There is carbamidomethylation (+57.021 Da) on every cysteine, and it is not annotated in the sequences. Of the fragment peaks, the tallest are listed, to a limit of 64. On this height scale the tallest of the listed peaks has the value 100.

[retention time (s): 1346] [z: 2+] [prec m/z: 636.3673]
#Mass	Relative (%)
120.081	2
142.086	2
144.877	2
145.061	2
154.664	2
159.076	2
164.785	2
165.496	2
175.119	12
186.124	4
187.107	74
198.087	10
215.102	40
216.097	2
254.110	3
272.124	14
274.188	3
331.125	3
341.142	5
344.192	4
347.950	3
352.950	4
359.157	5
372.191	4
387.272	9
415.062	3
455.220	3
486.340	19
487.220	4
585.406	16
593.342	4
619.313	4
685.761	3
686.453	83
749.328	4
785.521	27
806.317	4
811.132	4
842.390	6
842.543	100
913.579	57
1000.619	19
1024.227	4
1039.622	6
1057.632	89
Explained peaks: 145.061 = GS internal | 159.076 = SA internal | 175.119 = y1+ | 187.107 = a2+ | 198.087 = GSA-H2O internal | 215.102 = b2+ | 216.097 = GSA internal | 254.110 = b3-H2O+ | 272.124 = b3+ | 274.188 = y2+ | 341.142 = b4-H2O+ | 359.157 = b4+ | 387.272 = y3+ | 486.340 = y4+ | 487.220 = b6+ | 585.406 = y5+ | 686.453 = y6+ | 785.521 = y7+ | 842.543 = y8+ | 913.579 = y9+ | 1000.619 = y10+ | 1039.622 = y11-H2O+ | 1057.632 = y11+
Best match: N[Deamidated]VGSAGVTVVIVR (very high, 99%)
Mods: deamidation on N1; Molecular formula: C55H98N16O18; Monoisotopic mass: 1270.7245 Da; Precursor mass error: -3.5 ppm; Bond coverage: 11 of 12; Protein: Phosphoserine aminotransferase (PSAT1, Q9Y617); Protein positions: 201-213; Neutral mass: 1270.720 Da

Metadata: Source species: Homo sapiens. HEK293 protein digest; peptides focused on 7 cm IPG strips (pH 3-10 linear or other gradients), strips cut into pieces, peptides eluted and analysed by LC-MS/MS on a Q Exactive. The sample: run type: fraction series; strain: HEK293; material: cells; fraction: 21. The proteins had been digested by trypsin. MS/MS fragmentation: HCD.